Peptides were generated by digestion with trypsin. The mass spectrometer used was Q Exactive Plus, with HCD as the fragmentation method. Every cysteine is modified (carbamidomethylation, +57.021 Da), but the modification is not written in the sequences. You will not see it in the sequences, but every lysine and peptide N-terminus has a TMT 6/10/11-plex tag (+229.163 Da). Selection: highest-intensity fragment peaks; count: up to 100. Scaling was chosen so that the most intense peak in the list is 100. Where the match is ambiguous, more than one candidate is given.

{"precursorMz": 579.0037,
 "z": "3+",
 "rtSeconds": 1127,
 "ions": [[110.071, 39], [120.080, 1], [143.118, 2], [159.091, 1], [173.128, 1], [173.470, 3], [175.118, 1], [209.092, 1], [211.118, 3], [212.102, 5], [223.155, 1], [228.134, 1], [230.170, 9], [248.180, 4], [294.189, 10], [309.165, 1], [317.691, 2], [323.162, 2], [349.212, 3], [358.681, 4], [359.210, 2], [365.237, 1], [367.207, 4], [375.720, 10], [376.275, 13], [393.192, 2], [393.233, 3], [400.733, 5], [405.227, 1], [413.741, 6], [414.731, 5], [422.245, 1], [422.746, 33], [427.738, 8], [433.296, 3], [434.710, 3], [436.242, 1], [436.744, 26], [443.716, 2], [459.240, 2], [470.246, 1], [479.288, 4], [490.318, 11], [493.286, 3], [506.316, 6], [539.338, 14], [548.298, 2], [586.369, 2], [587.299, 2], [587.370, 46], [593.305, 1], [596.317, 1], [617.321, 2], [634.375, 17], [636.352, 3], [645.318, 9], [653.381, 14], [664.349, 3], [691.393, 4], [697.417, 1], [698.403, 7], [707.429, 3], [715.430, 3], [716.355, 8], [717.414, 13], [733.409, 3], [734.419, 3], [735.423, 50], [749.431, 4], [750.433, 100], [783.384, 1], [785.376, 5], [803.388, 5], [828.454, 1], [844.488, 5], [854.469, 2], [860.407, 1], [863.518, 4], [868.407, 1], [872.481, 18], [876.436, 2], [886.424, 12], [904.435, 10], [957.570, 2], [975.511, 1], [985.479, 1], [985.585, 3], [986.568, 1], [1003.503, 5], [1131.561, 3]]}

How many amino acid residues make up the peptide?
10 residues long.

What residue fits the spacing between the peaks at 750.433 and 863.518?
It works out to 113.085, which fits leucine or isoleucine (L/I) (residue mass 113.084).

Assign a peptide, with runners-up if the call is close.
1) YIQTHIPNYK (confidence 99%)

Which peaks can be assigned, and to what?
mz,ion
110.071,immonium H
212.102,internal PN
230.170,whole tag
365.237,a1
367.207,y4-17(2+)
375.720,y4(2+)
376.275,y1
393.233,b1
427.738,b5-18(2+)
436.744,b5(2+)
493.286,b6(2+)
506.316,b2
539.338,y2
634.375,b3
636.352,y3-17
653.381,y3
707.429,a4
717.414,b4-18
733.409,y4-17
735.423,b4
750.433,y4
844.488,a5
854.469,b5-18
863.518,y5
872.481,b5

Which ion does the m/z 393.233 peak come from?
The peak at m/z 393.233 is the ion b1, which here means the first residue (Y), charge 1+.

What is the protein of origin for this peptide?
ribose-phosphate diphosphokinase (CTHT_0004740, G0RXY6, Chaetomium thermophilum), residues 248 to 257.

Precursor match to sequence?
Taking 579.0030 as the calculated m/z, the error equals +1.3 ppm.

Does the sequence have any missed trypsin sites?
Zero.